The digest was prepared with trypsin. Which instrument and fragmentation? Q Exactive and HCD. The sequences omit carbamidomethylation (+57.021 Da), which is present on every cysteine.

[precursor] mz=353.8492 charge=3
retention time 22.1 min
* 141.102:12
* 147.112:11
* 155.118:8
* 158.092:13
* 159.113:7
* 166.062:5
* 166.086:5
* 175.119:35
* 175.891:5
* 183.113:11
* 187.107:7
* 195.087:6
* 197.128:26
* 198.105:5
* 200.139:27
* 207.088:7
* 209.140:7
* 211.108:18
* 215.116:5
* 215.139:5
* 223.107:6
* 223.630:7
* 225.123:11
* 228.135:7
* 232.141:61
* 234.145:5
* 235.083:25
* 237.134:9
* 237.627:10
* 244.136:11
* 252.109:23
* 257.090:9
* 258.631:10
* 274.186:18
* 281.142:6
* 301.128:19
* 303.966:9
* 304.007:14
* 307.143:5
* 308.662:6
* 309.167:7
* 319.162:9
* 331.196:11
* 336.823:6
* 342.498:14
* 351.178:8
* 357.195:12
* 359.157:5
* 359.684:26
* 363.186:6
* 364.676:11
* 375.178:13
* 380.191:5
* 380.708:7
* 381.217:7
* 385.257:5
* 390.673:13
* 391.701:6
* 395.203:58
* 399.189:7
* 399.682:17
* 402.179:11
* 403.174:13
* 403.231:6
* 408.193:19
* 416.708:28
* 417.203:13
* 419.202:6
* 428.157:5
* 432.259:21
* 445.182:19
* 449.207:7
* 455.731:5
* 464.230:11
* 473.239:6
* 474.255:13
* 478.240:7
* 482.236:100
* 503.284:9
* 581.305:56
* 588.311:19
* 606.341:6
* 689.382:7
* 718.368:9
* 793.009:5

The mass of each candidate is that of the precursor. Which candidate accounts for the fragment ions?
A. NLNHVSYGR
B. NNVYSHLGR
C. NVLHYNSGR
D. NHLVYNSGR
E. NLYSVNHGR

NLNHVSYGR, candidate A.

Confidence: high, 99%
Fragment assignments:
m/z 158.092: y1-NH3
m/z 159.113: int. VS-CO
m/z 175.119: y1
m/z 187.107: int. VS
m/z 198.105: y3^2+
m/z 200.139: a2
m/z 209.140: int. HV-CO
m/z 211.108: b2-NH3
m/z 215.116: y2-NH3
m/z 228.135: b2
m/z 232.141: y2
m/z 237.134: int. HV
m/z 252.109: int. NH
m/z 281.142: b5-NH3^2+
m/z 351.178: y6-NH3^2+
m/z 359.684: y6^2+
m/z 395.203: y3
m/z 408.193: y7-NH3^2+
m/z 416.708: y7^2+
m/z 464.230: y4-H2O
m/z 482.236: y4
m/z 581.305: y5
m/z 718.368: y6